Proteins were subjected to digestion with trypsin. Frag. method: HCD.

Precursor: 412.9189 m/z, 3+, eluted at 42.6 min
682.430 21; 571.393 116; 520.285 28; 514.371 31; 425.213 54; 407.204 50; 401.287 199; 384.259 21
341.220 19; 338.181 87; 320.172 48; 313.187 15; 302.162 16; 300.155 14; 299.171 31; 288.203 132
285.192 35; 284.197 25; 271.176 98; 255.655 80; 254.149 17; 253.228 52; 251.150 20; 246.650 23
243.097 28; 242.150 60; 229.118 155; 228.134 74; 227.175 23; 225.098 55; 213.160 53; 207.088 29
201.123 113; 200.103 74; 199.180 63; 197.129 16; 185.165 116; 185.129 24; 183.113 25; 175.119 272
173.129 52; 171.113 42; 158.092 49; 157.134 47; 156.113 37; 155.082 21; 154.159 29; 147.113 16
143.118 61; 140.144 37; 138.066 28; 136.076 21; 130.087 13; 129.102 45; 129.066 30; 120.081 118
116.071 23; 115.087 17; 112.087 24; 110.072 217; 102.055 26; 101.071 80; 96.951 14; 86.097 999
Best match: SLHSLQGLLLR (prob. 0.99)
Molecular formula: C55H97N17O15; Monoisotopic mass: 1235.7350 Da; Error: -0.1 ppm; Intensity explained: 70%; Backbone bonds with an ion: 8 of 10; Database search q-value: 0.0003; Neutral mass: 1235.735 Da
Fragment matches: 175.119 [y1], 288.203 [y2], 401.287 [y3], 514.371 [y4], 571.393 [y5], 201.123 [b2], 338.181 [b3], 425.213 [b4], 158.092 [y1-NH3], 271.176 [y2-NH3], 384.259 [y3-NH3], 682.430 [y6-NH3], 183.113 [b2-H2O], 320.172 [b3-H2O], 407.204 [b4-H2O], 520.285 [b5-H2O], 173.129 [a2], 143.118 [internal-GL-CO], 171.113 [internal-GL], 199.180 [internal-LL-CO], 207.088 [internal-HS-H2O], 225.098 [internal-HS], 227.175 [internal-LL], 242.150 [internal-LQ], 251.150 [internal-LH], 284.197 [internal-GLL], 299.171 [internal-LQG], 86.097 [imm(L/I)], 101.071 [imm(Q)], 110.072 [imm(H)], 112.087 [imm(R-NH3)]